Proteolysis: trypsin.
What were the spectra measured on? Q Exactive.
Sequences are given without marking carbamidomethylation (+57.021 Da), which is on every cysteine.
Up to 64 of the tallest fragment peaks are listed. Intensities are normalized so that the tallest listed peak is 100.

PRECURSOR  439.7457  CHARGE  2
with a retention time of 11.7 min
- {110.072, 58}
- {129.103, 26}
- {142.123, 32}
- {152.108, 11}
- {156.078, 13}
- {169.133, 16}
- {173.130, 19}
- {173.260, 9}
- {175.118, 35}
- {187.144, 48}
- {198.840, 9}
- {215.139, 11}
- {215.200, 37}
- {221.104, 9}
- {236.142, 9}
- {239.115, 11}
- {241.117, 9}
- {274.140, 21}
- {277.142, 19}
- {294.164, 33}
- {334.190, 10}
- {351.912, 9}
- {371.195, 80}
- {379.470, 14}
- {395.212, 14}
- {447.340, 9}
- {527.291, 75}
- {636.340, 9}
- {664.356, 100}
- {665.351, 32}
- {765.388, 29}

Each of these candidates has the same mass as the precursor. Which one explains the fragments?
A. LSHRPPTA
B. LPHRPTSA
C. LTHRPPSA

C, i.e. LTHRPPSA.

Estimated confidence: 0.99
Labelled peaks: y3 at 274.140, y4 at 371.195, y5 at 527.291, y6 at 664.356, y7 at 765.388, b2 at 215.139, b3-H2O at 334.190, a2 at 187.144, internal-TH-H2O at 221.104, internal-TH at 239.115, internal-THR at 395.212, imm H at 110.072